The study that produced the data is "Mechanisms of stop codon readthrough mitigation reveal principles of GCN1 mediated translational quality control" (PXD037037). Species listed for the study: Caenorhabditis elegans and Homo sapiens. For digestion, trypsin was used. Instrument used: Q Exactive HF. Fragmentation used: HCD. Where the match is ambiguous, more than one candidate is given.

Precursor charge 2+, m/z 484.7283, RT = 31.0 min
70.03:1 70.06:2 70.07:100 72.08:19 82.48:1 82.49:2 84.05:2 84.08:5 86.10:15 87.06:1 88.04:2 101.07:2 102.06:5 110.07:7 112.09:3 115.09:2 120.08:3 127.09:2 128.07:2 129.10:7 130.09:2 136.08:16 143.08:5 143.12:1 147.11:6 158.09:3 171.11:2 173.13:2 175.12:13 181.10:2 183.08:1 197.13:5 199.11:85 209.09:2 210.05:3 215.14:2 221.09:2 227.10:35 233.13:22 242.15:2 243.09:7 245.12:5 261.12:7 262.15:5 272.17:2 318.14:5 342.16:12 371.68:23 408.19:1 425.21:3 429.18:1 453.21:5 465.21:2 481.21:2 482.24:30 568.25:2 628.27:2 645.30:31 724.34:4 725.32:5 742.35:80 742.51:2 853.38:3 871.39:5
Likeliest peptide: PEPYGYSR
P(correct): 99%
Elemental formula: C44H61N11O14 | Calculated monoisotopic mass: 967.4399 Da | Precursor error: +2.2 ppm | Explained intensity: 78% | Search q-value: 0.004 | Taxon: Caenorhabditis elegans
Fragment annotation:
70.03 1 unknown
70.06 2 unknown
70.07 100 imm P
72.08 19 unknown
82.48 1 unknown
82.49 2 unknown
84.05 2 imm E-18
84.08 5 unknown
86.10 15 unknown
87.06 1 unknown
88.04 2 unknown
101.07 2 unknown
102.06 5 imm E
110.07 7 unknown
112.09 3 imm R-17
115.09 2 unknown
120.08 3 unknown
127.09 2 unknown
128.07 2 unknown
129.10 7 unknown
130.09 2 unknown
136.08 16 imm Y
143.08 5 unknown
143.12 1 unknown
147.11 6 unknown
158.09 3 y(1)-17
171.11 2 unknown
173.13 2 unknown
175.12 13 y(1)
181.10 2 unknown
183.08 1 unknown
197.13 5 unknown
199.11 85 a(2)
209.09 2 b(2)-18
210.05 3 unknown
215.14 2 unknown
221.09 2 internal YG
227.10 35 b(2)
233.13 22 internal PY-28
242.15 2 unknown
243.09 7 unknown
245.12 5 y(2)-17
261.12 7 internal PY
262.15 5 y(2)
272.17 2 unknown
318.14 5 internal PYG
342.16 12 unknown
371.68 23 y(6)(2+)
408.19 1 y(3)-17
425.21 3 y(3)
429.18 1 unknown
453.21 5 unknown
465.21 2 y(4)-17
481.21 2 internal PYGY
482.24 30 y(4)
568.25 2 unknown
628.27 2 y(5)-17
645.30 31 y(5)
724.34 4 y(6)-18
725.32 5 y(6)-17
742.35 80 y(6)
742.51 2 unknown
853.38 3 y(7)-18
871.39 5 y(7)